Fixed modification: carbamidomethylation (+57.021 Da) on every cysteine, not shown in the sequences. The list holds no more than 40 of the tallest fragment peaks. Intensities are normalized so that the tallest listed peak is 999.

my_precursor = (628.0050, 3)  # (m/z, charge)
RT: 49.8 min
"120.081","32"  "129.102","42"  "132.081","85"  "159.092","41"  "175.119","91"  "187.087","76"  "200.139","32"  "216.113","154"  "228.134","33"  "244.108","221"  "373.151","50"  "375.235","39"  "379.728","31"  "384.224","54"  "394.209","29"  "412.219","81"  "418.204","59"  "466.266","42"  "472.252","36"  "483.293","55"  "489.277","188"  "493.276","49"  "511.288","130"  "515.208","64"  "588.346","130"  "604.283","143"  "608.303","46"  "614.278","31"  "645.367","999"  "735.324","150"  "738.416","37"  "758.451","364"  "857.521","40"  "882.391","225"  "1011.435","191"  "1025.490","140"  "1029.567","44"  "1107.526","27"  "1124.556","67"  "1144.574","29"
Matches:
1. SGGPLVNLDGDVIGVNSLR	99%
Monoisotopic mass: 1880.9956 Da; Precursor error: -1.3 ppm; Matched intensity: 63%; Backbone bonds with an ion: 11 of 18; Protein: Serine protease HTRA4 (HTRA4, P83105); Neutral mass: 1880.993 Da; Order taken from the database: S1-L5, N7-L8, G10-D11, S17-L18
Identified fragments:
ion	m/z
y1	175.119
internal-NL-CO	200.139
internal-NL	228.134
y3	375.235
y7 2+	379.728
a5	384.224
b5-H2O	394.209
b5	412.219
y4-NH3	472.252
a6	483.293
y4	489.277
b6-H2O	493.276
b6	511.288
y5	588.346
b7-NH3	608.303
y6	645.367
b8	738.416
y7	758.451
y8	857.521
b11	1025.490
y10	1029.567
b12-NH3	1107.526
b12	1124.556

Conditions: The sample was sourced from Homo sapiens. Frag. method: HCD.